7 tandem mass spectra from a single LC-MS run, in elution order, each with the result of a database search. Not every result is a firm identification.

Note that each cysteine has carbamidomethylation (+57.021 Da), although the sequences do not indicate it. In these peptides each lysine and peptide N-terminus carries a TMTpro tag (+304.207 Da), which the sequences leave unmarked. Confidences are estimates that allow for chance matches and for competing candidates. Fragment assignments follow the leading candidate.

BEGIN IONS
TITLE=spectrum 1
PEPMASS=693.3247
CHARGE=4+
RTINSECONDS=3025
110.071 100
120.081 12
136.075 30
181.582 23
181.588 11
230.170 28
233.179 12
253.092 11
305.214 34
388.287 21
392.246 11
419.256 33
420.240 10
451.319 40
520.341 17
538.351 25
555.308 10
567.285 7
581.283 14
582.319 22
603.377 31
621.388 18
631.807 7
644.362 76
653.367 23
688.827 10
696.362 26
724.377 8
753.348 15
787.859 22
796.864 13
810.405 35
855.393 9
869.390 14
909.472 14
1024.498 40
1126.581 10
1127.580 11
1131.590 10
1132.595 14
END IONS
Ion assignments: 110.071 Imm-H | 1024.498 b6 | 451.319 y1 | 810.405 b4 | 305.214 tag ion | 419.256 b1 | 136.075 Imm-Y | 696.362 b3 | 538.351 y2 | 787.859 b11-H3PO4^2 | 582.319 b2 | 621.388 y3-CH4SO | 520.341 y2-H2O | 753.348 b10^2 | 581.283 b7^2 | 869.390 b12-H3PO4^2 | 909.472 b5 | 253.092 int. DH | 688.827 b9^2 | 631.807 b8^2
Best match: NYNNVDHTNES[Phospho]YLHM[Oxidation]SK (leaning); NYNNVDHTNESYLHM[Oxidation]S[Phospho]K (doubtful); NYNNVDHTNESY[Phospho]LHM[Oxidation]SK (doubtful)
Measured neutral mass: 2769.270 Da

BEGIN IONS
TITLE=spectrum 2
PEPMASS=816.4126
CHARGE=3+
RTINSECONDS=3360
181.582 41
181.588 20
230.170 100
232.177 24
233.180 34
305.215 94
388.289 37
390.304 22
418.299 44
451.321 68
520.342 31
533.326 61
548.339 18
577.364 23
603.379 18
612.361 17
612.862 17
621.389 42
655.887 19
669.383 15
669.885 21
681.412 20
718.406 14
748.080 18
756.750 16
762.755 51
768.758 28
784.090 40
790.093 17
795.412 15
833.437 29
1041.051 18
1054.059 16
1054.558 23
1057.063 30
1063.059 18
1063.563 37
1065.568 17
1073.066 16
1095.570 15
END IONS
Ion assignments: 305.215 tag ion | 451.321 y1 | 533.326 b2 | 418.299 b1 | 621.389 y3-H3PO4 | 520.342 y2-H3PO4 | 390.304 a1 | 669.885 b6^2+i | 612.862 b5^2+i | 612.361 b5^2 | 669.383 b6^2
Best match: IDKEENM[Oxidation]EDTS[Phospho]K (fairly confident)
Measured neutral mass: 2446.216 Da

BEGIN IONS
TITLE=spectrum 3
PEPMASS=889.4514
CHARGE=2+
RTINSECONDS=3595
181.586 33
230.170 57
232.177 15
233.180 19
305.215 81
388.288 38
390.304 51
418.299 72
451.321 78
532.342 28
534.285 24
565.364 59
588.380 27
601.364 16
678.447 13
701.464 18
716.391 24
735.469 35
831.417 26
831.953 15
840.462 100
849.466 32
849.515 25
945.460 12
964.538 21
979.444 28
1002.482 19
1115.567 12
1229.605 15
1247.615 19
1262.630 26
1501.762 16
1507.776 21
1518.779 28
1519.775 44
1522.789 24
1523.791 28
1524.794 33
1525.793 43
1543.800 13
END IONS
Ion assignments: 840.462 parent-H3PO4^2 | 305.215 tag ion | 451.321 y1 | 418.299 b1 | 565.364 y2 | 390.304 a1 | 735.469 y4 | 532.342 b2 | 1262.630 y9-H3PO4 | 831.417 b5-H3PO4 | 849.515 y5 | 716.391 b4-H3PO4 | 964.538 y6 | 1002.482 b7-H3PO4 | 601.364 b3-H3PO4 | 1229.605 b9-H3PO4 | 678.447 y3 | 1115.567 b8-H3PO4 | 945.460 b6-H3PO4
Best match: INS[Phospho]DDNGINK (confident)
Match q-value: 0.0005 | Measured neutral mass: 1776.888 Da

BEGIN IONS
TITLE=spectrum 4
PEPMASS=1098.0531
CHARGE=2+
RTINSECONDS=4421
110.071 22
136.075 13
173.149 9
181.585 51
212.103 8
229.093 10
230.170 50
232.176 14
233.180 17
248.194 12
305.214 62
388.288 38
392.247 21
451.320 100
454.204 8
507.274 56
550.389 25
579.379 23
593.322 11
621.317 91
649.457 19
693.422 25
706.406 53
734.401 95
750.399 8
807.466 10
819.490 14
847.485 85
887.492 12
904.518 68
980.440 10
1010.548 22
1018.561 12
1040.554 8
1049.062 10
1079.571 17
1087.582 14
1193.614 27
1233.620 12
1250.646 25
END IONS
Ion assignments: 451.320 y1 | 734.401 b4 | 621.317 b3 | 847.485 b5 | 904.518 y5 | 305.214 tag ion | 507.274 b2 | 706.406 a4 | 1193.614 b8-H3PO4 | 1250.646 y8-H3PO4 | 693.422 y3 | 579.379 y2 | 1010.548 b6 | 392.247 b1 | 1079.571 b7-H3PO4 | 819.490 a5 | 1087.582 y7-H3PO4 | 136.075 Imm-Y | 887.492 y5-NH3 | 1018.561 y6 | 593.322 a3 | 229.093 int. NN | 807.466 y4 | 1049.062 parent-H3PO4^2 | 212.103 int. NP | 454.204 int. PNNQ
Best match: SDNLLYS[Phospho]NPNNQK (confident)
Measured neutral mass: 2194.092 Da

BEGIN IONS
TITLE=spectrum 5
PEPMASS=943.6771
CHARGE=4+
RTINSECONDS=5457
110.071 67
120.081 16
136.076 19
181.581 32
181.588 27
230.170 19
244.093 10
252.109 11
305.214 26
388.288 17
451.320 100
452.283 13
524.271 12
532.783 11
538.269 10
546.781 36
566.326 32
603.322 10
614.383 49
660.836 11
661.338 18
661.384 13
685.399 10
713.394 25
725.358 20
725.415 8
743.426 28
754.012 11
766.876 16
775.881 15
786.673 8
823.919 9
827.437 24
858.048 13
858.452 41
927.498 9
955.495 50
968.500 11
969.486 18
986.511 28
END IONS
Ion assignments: 451.320 y1 | 110.071 Imm-H | 955.495 b5 | 614.383 y2 | 858.452 y4 | 546.781 b6^2 | 566.326 b2 | 743.426 y3 | 986.511 y5 | 305.214 tag ion | 713.394 b3 | 827.437 b4 | 725.358 b9^2 | 136.076 Imm-Y | 969.486 y5-NH3 | 661.338 b8^2+i | 120.081 Imm-F | 766.876 b10-H2O^2 | 775.881 b10^2 | 452.283 b1 | 660.836 b8^2 | 252.109 int. HN | 968.500 y5-H2O | 244.093 int. EN | 538.269 b6-NH3^2 | 685.399 a3 | 603.322 b7^2 | 927.498 a5 | 725.415 y3-H2O
Best match: FNFNQHIDETIHNS[Phospho]CDENSVQDEYK (tentative); FNFNQHIDETIHNSCDENS[Phospho]VQDEYK (doubtful); FNFNQHIDET[Phospho]IHNSCDENSVQDEYK (doubtful)
Measured neutral mass: 3770.679 Da

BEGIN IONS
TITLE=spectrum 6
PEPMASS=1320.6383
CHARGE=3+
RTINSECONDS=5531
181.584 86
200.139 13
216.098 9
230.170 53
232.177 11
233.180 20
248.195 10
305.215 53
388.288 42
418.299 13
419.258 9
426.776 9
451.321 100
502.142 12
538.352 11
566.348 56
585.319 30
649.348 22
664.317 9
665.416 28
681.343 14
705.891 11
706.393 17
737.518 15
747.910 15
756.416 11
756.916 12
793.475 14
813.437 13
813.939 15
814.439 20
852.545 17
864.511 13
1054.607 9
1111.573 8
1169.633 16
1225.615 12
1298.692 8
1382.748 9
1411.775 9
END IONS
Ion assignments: 451.321 y1 | 566.348 y2 | 305.215 tag ion | 585.319 b5^2 | 665.416 y3 | 649.348 b6^2 | 814.439 b9^2+2i | 706.393 b7^2+i | 852.545 b2 | 1169.633 b5 | 813.939 b9^2+i | 737.518 b1 | 793.475 y4 | 864.511 y5 | 813.437 b9^2 | 1225.615 y8 | 756.916 b8^2+i | 705.891 b7^2 | 756.416 b8^2 | 426.776 b2^2 | 1054.607 b4 | 216.098 int. TN | 1111.573 y7
Best match: KDSDDQLTNIDS[Phospho]SDDVANINSCAQVDK (tentative); KDSDDQLTNIDSS[Phospho]DDVANINSCAQVDK (tentative)
Measured neutral mass: 3958.893 Da

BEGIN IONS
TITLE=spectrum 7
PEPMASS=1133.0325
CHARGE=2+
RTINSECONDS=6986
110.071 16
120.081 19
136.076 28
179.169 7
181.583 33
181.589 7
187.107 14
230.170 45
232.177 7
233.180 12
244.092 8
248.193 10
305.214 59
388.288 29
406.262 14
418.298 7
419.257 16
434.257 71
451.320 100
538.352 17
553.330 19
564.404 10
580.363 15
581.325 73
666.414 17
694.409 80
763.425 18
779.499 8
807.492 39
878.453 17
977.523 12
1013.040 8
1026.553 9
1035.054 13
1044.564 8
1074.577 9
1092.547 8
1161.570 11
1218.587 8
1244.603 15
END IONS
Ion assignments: 451.320 y1 | 694.409 b3 | 581.325 b2 | 434.257 b1 | 305.214 tag ion | 807.492 b4 | 120.081 Imm-F | 553.330 a2 | 763.425 y4-H3PO4 | 666.414 a3 | 878.453 y5-H3PO4 | 580.363 y2 | 406.262 a1 | 977.523 y6-H3PO4 | 779.499 a4 | 244.092 int. NE | 1092.547 y7-H3PO4
Best match: EFIITS[Phospho]DVDS[Phospho]NEK (leaning); EFIIT[Phospho]SDVDS[Phospho]NEK (doubtful)
Measured neutral mass: 2264.050 Da

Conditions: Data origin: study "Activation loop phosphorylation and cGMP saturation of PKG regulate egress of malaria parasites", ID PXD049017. Sample origin: Plasmodium falciparum 3D7. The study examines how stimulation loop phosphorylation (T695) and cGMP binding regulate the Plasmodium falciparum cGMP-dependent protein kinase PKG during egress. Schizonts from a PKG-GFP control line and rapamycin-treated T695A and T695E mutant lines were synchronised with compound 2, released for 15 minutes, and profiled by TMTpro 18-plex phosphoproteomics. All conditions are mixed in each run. Sample conditions: strain: 3D7; material: schizonts; treatment: compound 2 for 2 h then washout for 15 min; extract: phosphopeptides (SMOAC TiO2 and Fe-NTA), high pH reversed-phase fraction; tmt mix: PKG-GFP control, pkg T695A and pkg T695E lines (rapamycin treated), 3 biological x 2 technical replicates; fraction: 4. Protease used: trypsin. The instrument in this experiment was Orbitrap Eclipse; ions were fragmented by HCD.